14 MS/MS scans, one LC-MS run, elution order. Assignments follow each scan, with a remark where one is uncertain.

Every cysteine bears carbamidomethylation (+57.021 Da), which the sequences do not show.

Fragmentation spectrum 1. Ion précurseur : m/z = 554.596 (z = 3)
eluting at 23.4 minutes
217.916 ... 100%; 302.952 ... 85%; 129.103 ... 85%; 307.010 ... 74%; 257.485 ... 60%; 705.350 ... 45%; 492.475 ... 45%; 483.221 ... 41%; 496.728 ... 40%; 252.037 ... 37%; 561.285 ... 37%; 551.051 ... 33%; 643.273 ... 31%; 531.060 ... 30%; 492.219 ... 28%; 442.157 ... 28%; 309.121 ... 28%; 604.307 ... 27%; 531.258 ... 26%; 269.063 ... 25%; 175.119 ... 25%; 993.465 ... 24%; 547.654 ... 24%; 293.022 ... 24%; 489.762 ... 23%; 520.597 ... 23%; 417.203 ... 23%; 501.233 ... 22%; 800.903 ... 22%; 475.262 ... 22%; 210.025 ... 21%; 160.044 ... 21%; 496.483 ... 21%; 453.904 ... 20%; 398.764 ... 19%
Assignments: 175.119 y1 +R | 475.262 y4 +DKG | 604.307 y5 +E | 705.350 y6 +T | 993.465 y9 +NSS | 561.285 y10++ +K | 442.157 b4 | 309.121 b3-H2O | 643.273 b12-NH3++
Candidate peptides:
#1 [Gln->pyro-Glu]-QSQDVKNSSTEDKGR	99%
Mods: cyclisation to pyroglutamate on the N-terminus; Matched intensity: 21%; Cleavages seen: 7 of 14; Order not shown by the fragments: Q1-D4, N7-S9, D12-G14

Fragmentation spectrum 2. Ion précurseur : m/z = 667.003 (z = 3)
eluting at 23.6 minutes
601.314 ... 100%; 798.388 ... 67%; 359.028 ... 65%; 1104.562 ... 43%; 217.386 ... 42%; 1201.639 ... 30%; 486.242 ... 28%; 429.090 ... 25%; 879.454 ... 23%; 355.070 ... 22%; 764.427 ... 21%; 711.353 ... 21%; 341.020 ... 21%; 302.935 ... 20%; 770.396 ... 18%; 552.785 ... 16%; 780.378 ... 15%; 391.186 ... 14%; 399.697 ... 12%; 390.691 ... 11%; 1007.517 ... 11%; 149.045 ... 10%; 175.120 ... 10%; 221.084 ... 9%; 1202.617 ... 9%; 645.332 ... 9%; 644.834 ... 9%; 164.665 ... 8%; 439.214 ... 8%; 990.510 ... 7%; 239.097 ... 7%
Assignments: 175.120 y1 +R | 764.427 y7 | 879.454 y8 +D | 1007.517 y9 +Q | 1104.562 y10 +P | 552.785 y10++ | 601.314 y11++ +P | 644.834 y12++ +S | 486.242 b4 | 711.353 b6 +PQ | 798.388 b7 +S | 399.697 b7++ | 780.378 b7-H2O | 390.691 b7-H2O++ | 391.186 b7-NH3++ | 439.214 b8-H2O++ | 770.396 a7 | 645.332 y12++ isotope
Candidate peptides:
#1 SRQNPQSPPQDSSVTSKR	90%
Mods: none; Matched intensity: 61%; Cleavages seen: 8 of 17; Order not shown by the fragments: S1-N4, P5-Q6, S12-K17

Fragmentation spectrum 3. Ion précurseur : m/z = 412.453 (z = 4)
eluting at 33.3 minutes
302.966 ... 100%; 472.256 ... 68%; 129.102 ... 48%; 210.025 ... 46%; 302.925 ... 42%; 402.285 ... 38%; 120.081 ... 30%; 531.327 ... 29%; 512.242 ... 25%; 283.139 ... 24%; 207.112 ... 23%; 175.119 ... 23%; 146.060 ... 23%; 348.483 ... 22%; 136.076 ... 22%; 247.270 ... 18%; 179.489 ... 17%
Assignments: none made
Candidate peptides: unassigned

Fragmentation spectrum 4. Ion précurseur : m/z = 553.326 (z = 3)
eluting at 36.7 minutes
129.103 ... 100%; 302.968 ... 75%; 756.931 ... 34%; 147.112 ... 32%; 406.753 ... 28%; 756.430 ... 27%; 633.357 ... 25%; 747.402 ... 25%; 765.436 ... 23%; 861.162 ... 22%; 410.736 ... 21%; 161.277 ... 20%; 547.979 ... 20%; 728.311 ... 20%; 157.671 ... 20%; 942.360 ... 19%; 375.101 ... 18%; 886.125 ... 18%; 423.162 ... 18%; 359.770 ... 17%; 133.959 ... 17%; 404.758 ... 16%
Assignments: 147.112 y1 +K | 633.357 y5 | 747.402 y6 +N | 765.436 y13++ | 406.753 b7++ | 756.430 b13++ | 129.103 y1-H2O | 756.931 b13++ isotope
Candidate peptides:
#1 KQEAKKVVNPLFEK	90%
Mods: none; Matched intensity: 48%; Cleavages seen: 5 of 13; Order not shown by the fragments: Q2-V7, P10-E13

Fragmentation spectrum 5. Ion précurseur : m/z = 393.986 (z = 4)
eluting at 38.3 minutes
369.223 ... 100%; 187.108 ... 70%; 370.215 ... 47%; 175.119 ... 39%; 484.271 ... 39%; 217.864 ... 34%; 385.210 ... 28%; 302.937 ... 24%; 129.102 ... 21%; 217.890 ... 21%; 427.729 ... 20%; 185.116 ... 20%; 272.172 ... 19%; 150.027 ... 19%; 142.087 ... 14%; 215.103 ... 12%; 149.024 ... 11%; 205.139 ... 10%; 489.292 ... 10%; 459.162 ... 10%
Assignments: 175.119 y1 +R | 272.172 y2 +P | 369.223 y3 +P | 185.116 y3++
Candidate peptides:
#1 NPSKPIKAPSALPPR	45%

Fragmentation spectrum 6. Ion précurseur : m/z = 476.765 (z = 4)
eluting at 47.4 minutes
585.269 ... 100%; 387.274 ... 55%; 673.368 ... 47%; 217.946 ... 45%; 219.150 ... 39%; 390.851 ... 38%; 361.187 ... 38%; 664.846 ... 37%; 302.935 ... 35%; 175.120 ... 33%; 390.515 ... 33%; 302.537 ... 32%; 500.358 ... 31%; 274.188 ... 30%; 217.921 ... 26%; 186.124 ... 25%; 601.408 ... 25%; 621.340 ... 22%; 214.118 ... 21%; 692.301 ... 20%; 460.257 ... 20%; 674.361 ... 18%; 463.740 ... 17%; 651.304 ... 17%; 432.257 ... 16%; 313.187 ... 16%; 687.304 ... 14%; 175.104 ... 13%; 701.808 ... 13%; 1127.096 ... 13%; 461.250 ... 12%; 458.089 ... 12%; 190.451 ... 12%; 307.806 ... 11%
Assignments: none made
Candidate peptides: no reliable match

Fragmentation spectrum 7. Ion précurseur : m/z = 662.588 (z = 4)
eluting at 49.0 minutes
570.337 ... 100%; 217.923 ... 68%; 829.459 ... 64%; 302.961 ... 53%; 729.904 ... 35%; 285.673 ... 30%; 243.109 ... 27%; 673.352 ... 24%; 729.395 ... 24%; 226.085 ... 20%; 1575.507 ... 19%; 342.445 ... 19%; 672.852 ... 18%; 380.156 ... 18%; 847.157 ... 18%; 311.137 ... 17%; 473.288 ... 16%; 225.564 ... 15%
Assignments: none made
Candidate peptides: none found

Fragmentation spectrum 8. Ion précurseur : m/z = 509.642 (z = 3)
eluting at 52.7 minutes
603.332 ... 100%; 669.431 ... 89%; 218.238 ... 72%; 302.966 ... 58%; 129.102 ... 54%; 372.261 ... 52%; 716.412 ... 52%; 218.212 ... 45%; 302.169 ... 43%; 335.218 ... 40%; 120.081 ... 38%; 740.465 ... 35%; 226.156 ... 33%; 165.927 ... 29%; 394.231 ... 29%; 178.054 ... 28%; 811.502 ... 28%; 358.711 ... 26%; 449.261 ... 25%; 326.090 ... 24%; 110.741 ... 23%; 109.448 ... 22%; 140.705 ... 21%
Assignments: none made
Candidate peptides: no confident match

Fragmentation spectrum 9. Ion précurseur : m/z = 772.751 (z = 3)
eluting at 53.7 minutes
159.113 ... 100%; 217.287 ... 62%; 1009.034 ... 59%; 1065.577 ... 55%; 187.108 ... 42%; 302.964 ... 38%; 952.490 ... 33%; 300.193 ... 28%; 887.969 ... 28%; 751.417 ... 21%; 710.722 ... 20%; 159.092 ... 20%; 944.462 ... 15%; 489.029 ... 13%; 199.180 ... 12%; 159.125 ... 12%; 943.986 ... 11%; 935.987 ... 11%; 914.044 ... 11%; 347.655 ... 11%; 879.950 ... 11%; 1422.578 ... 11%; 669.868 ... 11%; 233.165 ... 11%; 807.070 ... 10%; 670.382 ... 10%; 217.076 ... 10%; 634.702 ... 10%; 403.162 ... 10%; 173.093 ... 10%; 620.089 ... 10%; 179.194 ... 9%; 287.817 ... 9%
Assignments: 751.417 y12++ | 887.969 y14++ +CL | 952.490 y15++ +E | 1009.034 y16++ +L | 1065.577 y17++ +I | 710.722 y17+++ | 187.108 b2 +SV | 300.193 b3 +I | 943.986 y15-NH3++ | 159.113 a2 | 403.162 int(LEC)
Candidate peptides:
#1 SVILECLYHQNDKQISIKK	90%
Mods: only the fixed ones; Matched intensity: 55%; Cleavages seen: 5 of 18; Order not shown by the fragments: S1-V2, C6-L7, Y8-K19

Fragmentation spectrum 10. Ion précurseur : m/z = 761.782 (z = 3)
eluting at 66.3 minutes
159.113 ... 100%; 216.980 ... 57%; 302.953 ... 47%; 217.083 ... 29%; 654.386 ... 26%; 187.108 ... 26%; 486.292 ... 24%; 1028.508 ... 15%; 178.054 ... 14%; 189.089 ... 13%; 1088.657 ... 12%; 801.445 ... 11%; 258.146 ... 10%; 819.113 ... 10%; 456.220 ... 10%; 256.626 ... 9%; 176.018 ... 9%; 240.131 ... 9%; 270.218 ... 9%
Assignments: none made
Candidate peptides: no confident match

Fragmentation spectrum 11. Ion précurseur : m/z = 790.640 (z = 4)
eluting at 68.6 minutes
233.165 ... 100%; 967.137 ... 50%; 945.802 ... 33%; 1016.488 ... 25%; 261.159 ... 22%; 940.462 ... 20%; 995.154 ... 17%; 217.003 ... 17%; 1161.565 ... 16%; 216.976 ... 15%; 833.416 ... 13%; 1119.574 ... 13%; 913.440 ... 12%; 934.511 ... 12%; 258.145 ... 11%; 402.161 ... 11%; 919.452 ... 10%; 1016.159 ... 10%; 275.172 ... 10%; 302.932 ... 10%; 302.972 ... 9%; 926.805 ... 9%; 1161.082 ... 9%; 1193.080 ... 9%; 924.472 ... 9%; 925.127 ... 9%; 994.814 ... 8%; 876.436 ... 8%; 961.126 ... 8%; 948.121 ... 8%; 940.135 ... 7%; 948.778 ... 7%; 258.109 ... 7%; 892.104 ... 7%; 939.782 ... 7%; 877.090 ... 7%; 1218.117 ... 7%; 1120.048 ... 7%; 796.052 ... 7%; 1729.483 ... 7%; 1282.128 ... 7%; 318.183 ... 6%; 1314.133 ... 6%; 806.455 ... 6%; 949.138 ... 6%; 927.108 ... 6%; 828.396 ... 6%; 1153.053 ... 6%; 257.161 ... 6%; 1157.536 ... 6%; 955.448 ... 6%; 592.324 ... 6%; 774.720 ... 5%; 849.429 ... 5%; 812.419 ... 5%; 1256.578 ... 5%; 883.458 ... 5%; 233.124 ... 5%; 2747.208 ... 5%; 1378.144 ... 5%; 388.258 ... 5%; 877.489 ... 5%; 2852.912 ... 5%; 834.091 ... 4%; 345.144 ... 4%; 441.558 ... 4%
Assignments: 275.172 y2 +QK | 388.258 y3 +L | 940.462 y15++ | 1119.574 y18++ +TEK | 1193.080 y19++ +M[Oxidation] | 833.416 y20+++ +I | 1314.133 y21++ +E | 876.436 y21+++ | 1378.144 y22++ +Q | 948.121 y23+++ +S | 967.137 y24+++ +G | 1016.159 y25+++ +F | 261.159 b2 +LF | 318.183 b3 +G | 257.161 y2-H2O | 258.145 y2-NH3 | 1161.082 y19-CH4SO++ | 233.165 a2 | 258.109 int(QE) | 345.144 int(SQE) | 402.161 int(GSQE) | 1016.488 y25+++ isotope
Candidate peptides:
#1 LFGSQEIM[Oxidation]TEKDM[Oxidation]ELFRDIQEQALQK	90%
Mods: oxidation on M8 and oxidation on M13; Matched intensity: 49%; Cleavages seen: 11 of 25; Order not shown by the fragments: T9-K11, D12-A23, Q25-K26

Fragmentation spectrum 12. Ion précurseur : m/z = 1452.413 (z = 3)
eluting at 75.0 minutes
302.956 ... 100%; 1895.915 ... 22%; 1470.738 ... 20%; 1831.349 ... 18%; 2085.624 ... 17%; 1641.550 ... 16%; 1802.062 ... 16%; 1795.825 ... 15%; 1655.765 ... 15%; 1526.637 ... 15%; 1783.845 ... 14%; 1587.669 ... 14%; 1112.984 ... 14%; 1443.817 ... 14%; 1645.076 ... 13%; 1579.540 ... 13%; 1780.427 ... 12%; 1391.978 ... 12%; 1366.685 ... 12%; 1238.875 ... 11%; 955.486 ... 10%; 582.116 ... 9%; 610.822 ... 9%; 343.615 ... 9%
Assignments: none made
Candidate peptides: not identified

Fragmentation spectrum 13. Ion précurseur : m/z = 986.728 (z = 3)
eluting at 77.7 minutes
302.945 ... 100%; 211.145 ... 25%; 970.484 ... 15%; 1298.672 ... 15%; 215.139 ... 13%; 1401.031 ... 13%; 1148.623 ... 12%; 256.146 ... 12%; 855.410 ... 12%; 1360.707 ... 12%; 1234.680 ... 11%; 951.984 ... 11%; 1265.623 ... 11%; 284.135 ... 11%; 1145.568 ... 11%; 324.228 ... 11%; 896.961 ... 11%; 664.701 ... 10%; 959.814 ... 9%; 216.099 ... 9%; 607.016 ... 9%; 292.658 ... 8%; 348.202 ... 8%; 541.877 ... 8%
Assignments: none made
Candidate peptides: no peptide assigned

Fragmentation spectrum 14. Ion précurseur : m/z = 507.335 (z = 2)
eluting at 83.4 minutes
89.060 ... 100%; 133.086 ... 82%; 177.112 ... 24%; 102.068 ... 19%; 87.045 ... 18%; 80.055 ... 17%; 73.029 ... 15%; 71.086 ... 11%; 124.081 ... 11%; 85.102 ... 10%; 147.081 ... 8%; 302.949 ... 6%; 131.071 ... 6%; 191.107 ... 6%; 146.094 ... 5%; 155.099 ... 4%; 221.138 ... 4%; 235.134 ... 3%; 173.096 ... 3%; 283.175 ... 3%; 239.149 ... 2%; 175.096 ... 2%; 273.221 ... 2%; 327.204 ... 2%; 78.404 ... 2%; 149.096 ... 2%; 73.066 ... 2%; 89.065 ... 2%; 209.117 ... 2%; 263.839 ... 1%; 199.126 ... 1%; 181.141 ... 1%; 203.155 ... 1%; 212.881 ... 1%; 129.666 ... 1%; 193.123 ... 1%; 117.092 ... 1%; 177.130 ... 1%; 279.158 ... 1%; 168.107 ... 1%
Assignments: none made
Candidate peptides: no reliable match

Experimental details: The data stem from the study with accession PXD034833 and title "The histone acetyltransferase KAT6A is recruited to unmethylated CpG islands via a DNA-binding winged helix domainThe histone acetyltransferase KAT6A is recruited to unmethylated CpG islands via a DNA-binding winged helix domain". Sample source (organism): Homo sapiens. Affinity purification–mass spectrometry to identify interaction partners of the histone acetyltransferase KAT6A. FLAG-HA-tagged wild-type KAT6A, a winged helix WH1 KQ-AA DNA-binding mutant and a FLAG-HA-GFP control were stably expressed in HEK293 cells and immunoprecipitated, in biological triplicates. Recorded for this sample: strain: HEK293; material: cells; extract: FLAG immunoprecipitation. The peptides result from digestion with trypsin. Note that the data were acquired on Q Exactive HF with HCD fragmentation.